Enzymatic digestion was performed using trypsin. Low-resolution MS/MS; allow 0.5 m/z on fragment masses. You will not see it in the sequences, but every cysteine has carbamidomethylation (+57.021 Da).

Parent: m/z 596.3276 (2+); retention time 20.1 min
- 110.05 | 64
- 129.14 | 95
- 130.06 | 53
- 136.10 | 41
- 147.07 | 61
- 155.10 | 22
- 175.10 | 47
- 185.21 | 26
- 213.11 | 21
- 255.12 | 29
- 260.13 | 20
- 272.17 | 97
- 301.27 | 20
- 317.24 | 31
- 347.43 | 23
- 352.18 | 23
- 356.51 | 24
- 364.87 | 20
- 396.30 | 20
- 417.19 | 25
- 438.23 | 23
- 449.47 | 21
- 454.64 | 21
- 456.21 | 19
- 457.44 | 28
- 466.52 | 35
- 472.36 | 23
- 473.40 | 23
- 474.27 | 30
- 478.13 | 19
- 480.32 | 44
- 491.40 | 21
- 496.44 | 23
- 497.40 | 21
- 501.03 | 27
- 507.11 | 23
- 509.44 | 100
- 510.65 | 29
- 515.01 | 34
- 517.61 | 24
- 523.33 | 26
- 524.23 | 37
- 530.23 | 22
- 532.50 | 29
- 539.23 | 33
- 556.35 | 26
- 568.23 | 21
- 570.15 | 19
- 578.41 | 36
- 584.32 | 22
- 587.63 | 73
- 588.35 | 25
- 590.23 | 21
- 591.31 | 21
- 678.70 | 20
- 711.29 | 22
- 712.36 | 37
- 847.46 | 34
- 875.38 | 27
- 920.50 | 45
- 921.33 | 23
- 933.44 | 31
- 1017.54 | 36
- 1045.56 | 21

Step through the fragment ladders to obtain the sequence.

The precursor ion at m/z 596.3276 carries charge 2+, so its neutral mass is 1190.641 Da.

y ladder as read from the C-terminus, with water plus a proton (19.018) as the base:
y1 147.07: +128.05 = K/Q
y2 260.13: +113.06 = L/I
y3 317.24: +57.11 = G
y4 480.32: +163.08 = Y
y? 920.50: +440.18 = a gap (residues unknown)
Delta mass, final y ion to intact peptide (MH+): 271.15 = perhaps D + R (order unknown)

Stepping through the b ions from the N-terminus, beginning from a proton (1.007):
b2 272.17: +271.16 = perhaps D + R (order unknown)
b4 456.21: +184.04 = perhaps A + L/I, or P + S (order unknown)
b5 584.32: +128.11 = K/Q
b6 712.36: +128.04 = K/Q
b7 875.38: +163.02 = Y
b9 1045.56: +170.18 = perhaps A + V, or G + L/I (order unknown)
What remains between the final b ion and the whole peptide (MH+, less water)? 128.08 = K/Q

Combined: [gap 271.16][gap 184.04](K/Q)(K/Q)YGL(K/Q). These steps give only the mass of each gap. Mass does not tell L from I, so L stands for either.

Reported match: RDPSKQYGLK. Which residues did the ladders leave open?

271.16 Da is RD, whose residues add up to 271.128.
184.04 Da is PS, whose residues add up to 184.085.
The whole peptide comes to 1190.641 Da, against 1190.641 measured.

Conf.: 99%
Interpreted peaks: 272.17 = b2, 129.14 = a1, 587.63 = p-H2O^2, 147.07 = y1, 920.50 = y8, 480.32 = y4, 136.10 = immonium Y, 712.36 = b6, 317.24 = y3, 255.12 = b2-NH3, 875.38 = b7, 523.33 = b9^2, 556.35 = a5, 921.33 = y8 iso1, 438.23 = b4-H2O, 352.18 = b3-NH3, 584.32 = b5, 591.31 = y5-NH3, 1045.56 = b9, 260.13 = y2, 456.21 = b4